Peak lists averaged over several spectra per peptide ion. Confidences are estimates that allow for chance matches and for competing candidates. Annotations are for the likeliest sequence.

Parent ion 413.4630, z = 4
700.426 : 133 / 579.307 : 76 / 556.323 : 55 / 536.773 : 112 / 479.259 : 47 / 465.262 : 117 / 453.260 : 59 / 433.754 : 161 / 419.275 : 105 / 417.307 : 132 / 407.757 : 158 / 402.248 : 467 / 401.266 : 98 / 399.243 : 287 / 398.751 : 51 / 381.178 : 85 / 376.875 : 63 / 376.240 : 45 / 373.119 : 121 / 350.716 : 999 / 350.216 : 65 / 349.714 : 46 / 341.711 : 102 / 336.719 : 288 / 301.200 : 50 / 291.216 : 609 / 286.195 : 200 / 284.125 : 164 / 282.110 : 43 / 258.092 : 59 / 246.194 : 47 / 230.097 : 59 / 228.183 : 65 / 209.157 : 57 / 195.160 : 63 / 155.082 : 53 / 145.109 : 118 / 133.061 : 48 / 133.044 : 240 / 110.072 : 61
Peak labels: y1 = 291.216, y2 = 419.275, y3 = 579.307, b1 = 417.307, b1++ = 209.157, b3++ = 286.195, b4 = 700.426, b4++ = 350.716, b5++ = 399.243, b6++ = 479.259, b7++ = 536.773, y2-H2O = 401.266, y2-NH3 = 402.248, b4-H2O++ = 341.711, internal-PG = 155.082, internal-PC[+57.0215]-CO = 230.097, internal-PC[+57.0215] = 258.092, internal-PGE = 284.125, internal-PC[+57.0215]D = 373.119, internal-PGEP = 381.178, C(cam) immonium = 133.044, intact tag = 145.109
Peptide matches:
- [+144.1021]-K[+144.1021]PGEPC[+57.0215]DC[+57.0215]QK[+144.1021], probability 0.99
PTMs: an iTRAQ 4-plex tag on the N-terminus, an iTRAQ 4-plex tag on K1, carbamidomethylation on C6, carbamidomethylation on C8 and an iTRAQ 4-plex tag on K10 | Intensity explained: 74% | Residues whose order the peaks leave open: P2-G3

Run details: The sample material stems from Plasmodium falciparum. The spectra were recorded with HCD fragmentation.